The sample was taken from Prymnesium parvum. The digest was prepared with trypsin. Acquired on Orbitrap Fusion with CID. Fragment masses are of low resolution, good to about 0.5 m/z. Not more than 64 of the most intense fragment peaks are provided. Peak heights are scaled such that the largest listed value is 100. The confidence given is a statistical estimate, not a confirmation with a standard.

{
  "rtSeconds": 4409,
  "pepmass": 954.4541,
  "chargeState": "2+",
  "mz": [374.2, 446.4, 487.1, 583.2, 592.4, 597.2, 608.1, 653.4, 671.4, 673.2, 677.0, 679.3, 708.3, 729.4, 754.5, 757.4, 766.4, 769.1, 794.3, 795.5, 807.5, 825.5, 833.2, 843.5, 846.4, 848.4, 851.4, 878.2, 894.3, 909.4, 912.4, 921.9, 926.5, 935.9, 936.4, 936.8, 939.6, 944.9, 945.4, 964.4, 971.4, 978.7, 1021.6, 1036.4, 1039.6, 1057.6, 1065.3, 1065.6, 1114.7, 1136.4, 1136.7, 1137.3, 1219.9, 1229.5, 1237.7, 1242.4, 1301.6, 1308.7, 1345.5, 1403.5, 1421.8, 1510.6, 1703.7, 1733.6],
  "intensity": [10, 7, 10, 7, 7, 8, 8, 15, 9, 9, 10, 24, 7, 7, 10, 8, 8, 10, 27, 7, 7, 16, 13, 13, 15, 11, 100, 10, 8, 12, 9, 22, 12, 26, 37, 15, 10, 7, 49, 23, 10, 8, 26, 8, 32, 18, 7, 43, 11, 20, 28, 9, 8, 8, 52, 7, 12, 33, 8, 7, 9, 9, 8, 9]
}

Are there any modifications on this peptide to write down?
No, none.

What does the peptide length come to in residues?
19 residues long.

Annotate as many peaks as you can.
{"y3 +AQR": 374.2, "y5 +SM": 592.4, "y6 +S": 679.3, "y7 +D": 794.3, "y8 +G": 851.4, "y9 +L": 964.4, "y10 +T": 1065.6, "y11 +A": 1136.7, "y12 +T": 1237.7, "y13 +A": 1308.7, "y14 +L": 1421.8, "b5": 487.1, "b7 +LA": 671.4, "b9 +TA": 843.5, "b11 +TL": 1057.6, "b12 +G": 1114.7, "b13 +D": 1229.5, "b15 +SS": 1403.5, "b18 +MAQ": 1733.6, "y17-H2O": 1703.7, "b6-NH3": 583.2, "b7-H2O": 653.4, "b8-H2O": 754.5, "b9-H2O": 825.5, "b11-H2O": 1039.6, "parent-H2O++": 945.4, "y7 isotope": 795.5}

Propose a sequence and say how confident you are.
#1 GETQALATATLGDSSMAQR: 99%